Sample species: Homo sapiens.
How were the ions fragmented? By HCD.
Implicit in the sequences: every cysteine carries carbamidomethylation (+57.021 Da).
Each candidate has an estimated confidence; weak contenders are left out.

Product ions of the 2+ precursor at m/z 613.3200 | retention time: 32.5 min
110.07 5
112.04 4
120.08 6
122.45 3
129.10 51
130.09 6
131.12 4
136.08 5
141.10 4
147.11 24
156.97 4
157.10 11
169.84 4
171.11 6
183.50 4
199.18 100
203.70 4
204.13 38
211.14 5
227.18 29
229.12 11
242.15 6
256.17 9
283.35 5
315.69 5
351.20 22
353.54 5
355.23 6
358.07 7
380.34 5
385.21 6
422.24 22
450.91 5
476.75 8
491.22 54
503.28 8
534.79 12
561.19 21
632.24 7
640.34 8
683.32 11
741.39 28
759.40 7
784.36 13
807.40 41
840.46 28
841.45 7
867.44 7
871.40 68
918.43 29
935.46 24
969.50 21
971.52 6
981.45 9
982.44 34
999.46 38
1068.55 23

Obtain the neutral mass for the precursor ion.
1224.625 Da, i.e. (m/z − 1.00728) × 2.

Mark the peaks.
147.11: y1 +K, 204.13: y2 +G, 351.20: y3 +F, 422.24: y4 +A, 683.32: y6 +NM[+15.9949], 784.36: y7 +T, 871.40: y8 +S, 999.46: y9 +Q, 227.18: b2 +IL, 355.23: b3 +Q, 129.10: y1-H2O, 130.09: y1-NH3, 807.40: y8-CH4SO, 935.46: y9-CH4SO, 981.45: y9-H2O, 982.44: y9-NH3, 491.22: y9-H2O²⁺, 640.34: b6-NH3, 199.18: a2, 242.15: internal LQ, 120.08: imm. F

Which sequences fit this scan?
ILQSTNM[+15.9949]AFGK - very likely, 90%

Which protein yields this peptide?
Replication factor C subunit 5 (RFC5, P40937), residues 219 to 229.

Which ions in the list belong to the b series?
b2 and b3.

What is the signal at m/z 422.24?
m/z 422.24 is identified as y4, representing the last 4 residues (AFGK), charge 1+.